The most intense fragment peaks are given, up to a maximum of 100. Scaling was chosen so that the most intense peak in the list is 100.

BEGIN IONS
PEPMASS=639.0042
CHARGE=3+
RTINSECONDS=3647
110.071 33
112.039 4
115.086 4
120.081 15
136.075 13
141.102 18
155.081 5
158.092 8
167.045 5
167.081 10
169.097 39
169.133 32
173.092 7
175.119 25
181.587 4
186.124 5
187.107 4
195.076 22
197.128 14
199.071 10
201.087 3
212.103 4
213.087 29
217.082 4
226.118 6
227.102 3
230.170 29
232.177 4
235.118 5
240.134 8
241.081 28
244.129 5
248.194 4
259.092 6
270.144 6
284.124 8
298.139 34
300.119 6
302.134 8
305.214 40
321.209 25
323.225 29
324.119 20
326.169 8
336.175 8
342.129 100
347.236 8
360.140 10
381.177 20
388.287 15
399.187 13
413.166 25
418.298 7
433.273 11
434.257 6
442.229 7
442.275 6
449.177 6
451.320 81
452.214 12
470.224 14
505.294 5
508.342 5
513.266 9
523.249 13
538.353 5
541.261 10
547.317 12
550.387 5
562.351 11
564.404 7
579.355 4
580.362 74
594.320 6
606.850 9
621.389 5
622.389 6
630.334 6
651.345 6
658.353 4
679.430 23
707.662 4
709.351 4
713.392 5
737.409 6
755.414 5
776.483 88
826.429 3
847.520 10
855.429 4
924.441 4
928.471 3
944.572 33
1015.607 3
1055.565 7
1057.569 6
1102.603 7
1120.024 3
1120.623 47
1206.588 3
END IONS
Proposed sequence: (ac)-SETAPAETAAPAPVEK(tmtpro)
Chance of being right: 99%
Other contenders: none found
Modified residues: acetylation on the N-terminus and a TMTpro tag on K16 | Molecular formula: C77[13C]7H136N18[15N]2O30 | Theoretical neutral mass: 1913.9907 Da | Precursor error: +0.0 ppm | Cleavages seen: 9 of 15 | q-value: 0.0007 | Stretches of unproven order: S1-E2, A4-A9
Assignments:
internal-TAA-H2O	226.118
internal-APA	240.134
b2-H2O	241.081
internal-TAA	244.129
b2	259.092
internal-TAP	270.144
internal-ETA-H2O	284.124
internal-PAE	298.139
internal-ETA	302.134
whole tag	305.214
internal-PVE	326.169
b3-H2O	342.129
b3	360.140
internal-ETAP	399.187
b4-H2O	413.166
y1	451.320
internal-PAETA	470.224
internal-PAETAA	541.261
y2-H2O	562.351
y2	580.362
y3	679.430
y4	776.483
y5	847.520
y6	944.572
y7	1015.607

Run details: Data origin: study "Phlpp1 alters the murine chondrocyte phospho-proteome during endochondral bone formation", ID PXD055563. The sample was obtained from Mus musculus. Conditions of this sample: material: chondrocytes; extract: total protein (unenriched); fraction: 08. The digesting enzyme was trypsin. Acquisition instrument: Orbitrap Fusion Lumos.